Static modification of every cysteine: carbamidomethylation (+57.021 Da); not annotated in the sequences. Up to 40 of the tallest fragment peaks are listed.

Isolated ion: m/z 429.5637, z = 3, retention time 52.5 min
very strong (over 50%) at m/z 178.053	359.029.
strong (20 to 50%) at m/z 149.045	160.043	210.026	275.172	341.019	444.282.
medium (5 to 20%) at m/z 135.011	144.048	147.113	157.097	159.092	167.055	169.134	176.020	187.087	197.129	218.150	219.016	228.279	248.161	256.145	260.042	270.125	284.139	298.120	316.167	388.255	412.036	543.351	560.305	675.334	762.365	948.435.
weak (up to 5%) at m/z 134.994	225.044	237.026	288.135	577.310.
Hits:
- LKPWSN[Deamidated]GDIGAK [99%]
Modifications: deamidation on N6
Formula: C58H91N15O18
Calculated monoisotopic mass: 1285.6667 Da
Share of listed intensity explained: 19%
Bonds covered: 8 of 11
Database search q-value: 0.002
What each peak is:
y1	147.113
W immonium	159.092
y2	218.150
y3	275.172
y4	388.255
y6	560.305
y7	675.334
y8	762.365
y9	948.435

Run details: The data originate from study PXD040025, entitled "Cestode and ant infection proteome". The analysed material came from Temnothorax nylanderi. The study asks how the cestode Anomotaenia brevis changes its ant intermediate host Temnothorax nylanderi, which lives longer and changes behaviour and colour when infected. Haemolymph proteomes of infected ants and uninfected ants were compared to find parasite-secreted proteins and shifts in host proteins. The protease here was trypsin. Fragmentation by HCD; spectra measured on Q Exactive HF.